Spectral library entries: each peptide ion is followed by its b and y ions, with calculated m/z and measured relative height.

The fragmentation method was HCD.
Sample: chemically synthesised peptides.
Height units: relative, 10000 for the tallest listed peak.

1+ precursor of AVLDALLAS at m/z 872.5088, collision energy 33
470.26 | 10000 <b5>
583.34 | 7002 <b6>
399.22 | 3701 <b4>
171.11 | 1899 <b2>
284.20 | 1300 <b3>
696.43 | 1200 <b7>

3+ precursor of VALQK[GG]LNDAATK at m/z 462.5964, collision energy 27
619.30 | 10000 <y6>
608.34 | 7700 <y10++>
171.11 | 7598 <b2>
732.39 | 5698 <y7>
505.26 | 5200 <y5>
643.86 | 4900 <y11++>
974.53 | 3999 <y8>
390.23 | 3799 <y4>
248.16 | 3501 <y2>
147.11 | 3201 <y1>
551.80 | 3101 <y9++>
319.20 | 2600 <y3>
487.77 | 2600 <y8++>
284.20 | 1400 <b3>
654.39 | 1300 <b5>
412.26 | 1200 <b4>

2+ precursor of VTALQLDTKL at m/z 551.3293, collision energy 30
901.54 | 10000 <y8>
201.12 | 5098 <b2>
717.41 | 3999 <y6>
830.50 | 3999 <y7>
1002.58 | 3999 <y9>
589.36 | 3101 <y5>
361.24 | 2500 <y3>
476.27 | 2100 <y4>
260.20 | 1700 <y2>
272.16 | 1300 <b3>
385.24 | 1100 <b4>
132.10 | 900 <y1>
513.30 | 600 <b5>
415.75 | 500 <y7++>
501.80 | 400 <y9++>
842.46 | 400 <b8>
359.21 | 300 <y6++>
626.39 | 300 <b6>

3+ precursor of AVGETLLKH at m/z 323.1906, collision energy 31
156.08 | 10000 <y1>
284.17 | 2400 <y2>
397.26 | 2300 <y3>
611.39 | 1600 <y5>
306.20 | 1500 <y5++>
510.34 | 1200 <y4>
171.11 | 1000 <b2>
399.23 | 1000 <y7++>
797.45 | 500 <y7>
255.67 | 400 <y4++>
370.72 | 100 <y6++>

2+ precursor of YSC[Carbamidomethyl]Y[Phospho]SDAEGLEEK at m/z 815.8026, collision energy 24
690.75 | 10000 <y11++>
734.27 | 4099 <y12++>
977.44 | 2900 <y9>
1220.47 | 2400 <y10>
575.30 | 2300 <y5>
775.38 | 1500 <y7>
704.35 | 1300 <y6>
405.20 | 1200 <y3>
276.16 | 1100 <y2>
654.16 | 1100 <b4>
890.41 | 1000 <y8>
1380.50 | 1000 <y11>
1226.41 | 700 <b10>
147.11 | 600 <y1>
411.13 | 600 <b3>
856.22 | 600 <b6>
1056.30 | 600 <b8>
251.10 | 500 <b2>
927.26 | 300 <b7>
1355.45 | 300 <b11>
518.28 | 200 <y4>
741.19 | 200 <b5>
1467.53 | 200 <y12>

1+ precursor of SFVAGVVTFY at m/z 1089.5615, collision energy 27
561.30 | 10000 <b6>
462.23 | 5298 <b5>
660.37 | 2300 <b7>
334.18 | 2000 <b3>
405.21 | 1300 <b4>
761.42 | 1300 <b8>
329.15 | 1200 <y2>
235.11 | 900 <b2>
430.20 | 700 <y3>
529.27 | 500 <y4>
908.49 | 300 <b9>
756.39 | 200 <y7>

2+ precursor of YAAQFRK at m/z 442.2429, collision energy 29
649.38 | 10000 <y5>
720.42 | 5698 <y6>
235.11 | 4299 <b2>
360.71 | 3000 <y6++>
325.19 | 2800 <y5++>
578.34 | 2800 <y4>
450.28 | 1600 <y3>
306.14 | 500 <b3>
147.11 | 300 <y1>
289.67 | 300 <y4++>
303.21 | 300 <y2>
737.37 | 200 <b6>

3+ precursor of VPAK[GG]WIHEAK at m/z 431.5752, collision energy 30
597.34 | 10000 <y5>
484.25 | 3591 <y4>
548.80 | 3334 <y8++>
218.15 | 2309 <y2>
513.28 | 2181 <y7++>
783.41 | 2052 <y6>
347.19 | 1410 <y3>
147.11 | 1282 <y1>
242.63 | 769 <y4++>
1025.55 | 641 <y7>
197.13 | 513 <b2>
1096.59 | 513 <y8>
299.17 | 257 <y5++>
392.21 | 128 <y6++>

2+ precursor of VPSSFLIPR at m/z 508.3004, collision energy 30
458.77 | 10000 <y8++>
819.47 | 6099 <y7>
732.44 | 2600 <y6>
916.53 | 2100 <y8>
498.34 | 1600 <y4>
645.41 | 1400 <y5>
197.13 | 1100 <b2>
272.17 | 1100 <y2>
385.26 | 1100 <y3>
284.16 | 300 <b3>
175.12 | 200 <y1>
371.19 | 200 <b4>
744.43 | 100 <b7>

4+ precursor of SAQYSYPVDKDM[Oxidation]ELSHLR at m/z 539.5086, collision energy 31
728.37 | 10000 <y12++>
485.91 | 5098 <y12+++>
630.31 | 2500 <y10++>
159.08 | 2400 <b2>
512.29 | 2100 <y4>
540.27 | 1899 <y13+++>
679.84 | 1801 <y11++>
853.41 | 1100 <y14++>
175.12 | 900 <y1>
287.14 | 900 <b3>
572.79 | 900 <y9++>
809.90 | 900 <y13++>
425.26 | 700 <y3>
625.38 | 700 <y5>
660.97 | 700 <b17+++>
288.20 | 600 <y2>
754.42 | 500 <y6>
901.46 | 500 <y7>
1016.48 | 500 <y8>
256.65 | 200 <y4++>
450.20 | 200 <b4>
451.23 | 200 <y7++>
623.63 | 200 <y15+++>
1259.60 | 200 <y10>
934.95 | 100 <y15++>

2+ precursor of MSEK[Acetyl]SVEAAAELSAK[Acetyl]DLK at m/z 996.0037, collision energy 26
1287.68 | 10000 <y12>
1087.60 | 7798 <y10>
1158.64 | 7798 <y11>
1016.56 | 7700 <y9>
1473.78 | 6299 <y14>
945.53 | 3899 <y8>
1386.75 | 3899 <y13>
703.40 | 3799 <y6>
518.23 | 3000 <b4>
816.48 | 2200 <y7>
605.26 | 1700 <b5>
616.37 | 1700 <y5>
375.22 | 1500 <y3>
545.33 | 1300 <y4>
260.20 | 700 <y2>
833.37 | 700 <b7>
975.45 | 600 <b9>
904.41 | 500 <b8>
147.11 | 400 <y1>
704.33 | 400 <b6>

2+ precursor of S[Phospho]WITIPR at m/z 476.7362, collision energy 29
486.30 | 10000 <y4>
599.39 | 6299 <y5>
272.17 | 4500 <y2>
785.47 | 2400 <y6>
385.26 | 1200 <y3>
175.12 | 700 <y1>
354.08 | 400 <b2>
467.17 | 400 <b3>
300.20 | 200 <y5++>
393.24 | 200 <y6++>

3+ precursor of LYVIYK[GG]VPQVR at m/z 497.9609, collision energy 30
499.30 | 10000 <y4>
277.15 | 3201 <b2>
598.37 | 2300 <y5>
502.29 | 2100 <y7++>
376.22 | 1600 <b3>
250.15 | 1500 <y4++>
1003.57 | 1100 <y7>
840.51 | 1000 <y6>
175.12 | 500 <y1>
402.25 | 500 <y3>
558.83 | 500 <y8++>
420.76 | 400 <y6++>
489.31 | 300 <b4>
274.19 | 200 <y2>
608.36 | 200 <y9++>
894.51 | 200 <b6>
1116.65 | 200 <y8>
652.37 | 100 <b5>

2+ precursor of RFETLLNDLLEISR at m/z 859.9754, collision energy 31
730.45 | 10000 <y6>
989.51 | 8301 <b8>
375.24 | 3899 <y3>
175.12 | 3701 <y1>
1344.72 | 2900 <b11>
433.22 | 2700 <b3>
1286.73 | 1500 <y11>
1102.59 | 1300 <b9>
1562.84 | 1100 <y13>
760.44 | 1000 <b6>
551.80 | 900 <b9++>
845.47 | 900 <y7>
959.52 | 900 <y8>
1072.60 | 900 <y9>
1215.67 | 900 <b10>
262.15 | 800 <y2>
495.26 | 700 <b8++>
1544.83 | 700 <b13>
304.18 | 600 <b2>
504.28 | 600 <y4>
608.34 | 600 <b10++>
647.35 | 600 <b5>
1185.68 | 600 <y10>
534.27 | 400 <b4>
874.48 | 400 <b7>
1415.77 | 400 <y12>
1457.80 | 400 <b12>
672.86 | 300 <b11++>